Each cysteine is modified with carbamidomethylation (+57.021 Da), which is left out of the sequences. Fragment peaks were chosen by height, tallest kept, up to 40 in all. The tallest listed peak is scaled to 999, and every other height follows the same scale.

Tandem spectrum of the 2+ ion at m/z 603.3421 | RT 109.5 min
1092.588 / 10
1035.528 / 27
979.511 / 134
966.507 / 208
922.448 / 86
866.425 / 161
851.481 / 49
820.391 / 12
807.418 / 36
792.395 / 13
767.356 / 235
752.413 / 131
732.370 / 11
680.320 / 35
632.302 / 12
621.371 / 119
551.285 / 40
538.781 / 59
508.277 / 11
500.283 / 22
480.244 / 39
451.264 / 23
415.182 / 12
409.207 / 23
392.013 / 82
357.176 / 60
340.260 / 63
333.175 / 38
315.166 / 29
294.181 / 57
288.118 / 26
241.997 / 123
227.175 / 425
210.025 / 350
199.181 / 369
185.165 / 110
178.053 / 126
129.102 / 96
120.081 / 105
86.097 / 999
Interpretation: LLIVSEAFEGK [very high, 99%]
Modified residues: none | Formula: C56H92N12O17 | Share of listed intensity explained: 61% | Bond coverage: 8 of 10 | Source protein: BolA family protein (CELE_T12D8.10, Q69ZI6) | Position in protein: 37-47 | Taxon: Caenorhabditis elegans
Annotation: y3 = 333.175; y4 = 480.244; y5 = 551.285; y6 = 680.320; y7 = 767.356; y8 = 866.425; y9 = 979.511; y10 = 1092.588; b2 = 227.175; b3 = 340.260; y1-H2O = 129.102; y3-H2O = 315.166; a2 = 199.181; internal SEA = 288.118; Imm-L/I = 86.097; Imm-F = 120.081

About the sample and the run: The sample originates from Caenorhabditis elegans. Experimental condition: material: whole worms; extract: tryptic digest of worm lysate. Proteolysis was carried out with trypsin. Spectra from Q Exactive.